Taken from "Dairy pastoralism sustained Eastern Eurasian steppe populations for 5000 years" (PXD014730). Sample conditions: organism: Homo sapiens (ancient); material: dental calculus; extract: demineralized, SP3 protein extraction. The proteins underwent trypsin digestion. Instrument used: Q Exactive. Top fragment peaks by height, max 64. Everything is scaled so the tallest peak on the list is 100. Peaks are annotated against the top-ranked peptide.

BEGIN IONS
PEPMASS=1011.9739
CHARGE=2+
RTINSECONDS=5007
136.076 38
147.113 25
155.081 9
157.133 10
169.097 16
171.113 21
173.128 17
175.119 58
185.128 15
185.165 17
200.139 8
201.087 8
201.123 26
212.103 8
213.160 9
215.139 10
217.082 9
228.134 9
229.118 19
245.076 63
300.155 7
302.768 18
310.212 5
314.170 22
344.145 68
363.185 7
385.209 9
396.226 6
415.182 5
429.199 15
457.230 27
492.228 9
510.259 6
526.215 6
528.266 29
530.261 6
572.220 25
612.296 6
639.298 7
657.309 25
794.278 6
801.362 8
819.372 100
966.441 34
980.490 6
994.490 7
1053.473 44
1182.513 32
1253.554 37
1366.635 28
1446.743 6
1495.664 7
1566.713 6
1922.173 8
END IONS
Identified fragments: {"y1 +K": 147.113, "y3 +DT": 363.185, "y4 +E": 492.228, "y7 +PTE": 819.372, "y8 +F": 966.441, "y9 +S": 1053.473, "y10 +E": 1182.513, "y11 +A": 1253.554, "y12 +L": 1366.635, "y14 +AE": 1566.713, "b2 +DE": 245.076, "b3 +V": 344.145, "b4 +L": 457.230, "b5 +A": 528.266, "b6 +E": 657.309, "y7-H2O": 801.362, "b5-H2O": 510.259, "b6-H2O": 639.298, "a2": 217.082, "internal-LA-CO": 157.133, "internal-LA": 185.128, "internal-VL-CO": 185.165, "internal-AE": 201.087, "internal-EV-CO": 201.123, "internal-VL": 213.160, "internal-EV": 229.118, "internal-LAE": 314.170, "internal-AELA": 385.209, "internal-PTEED": 572.220}
Call: DEVLAELAESFPTEEDTK, probability 0.99
Mods: none; Elemental formula: C87H135N19O36; Precursor mass error: +0.8 ppm; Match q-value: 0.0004; Measured neutral mass: 2021.933 Da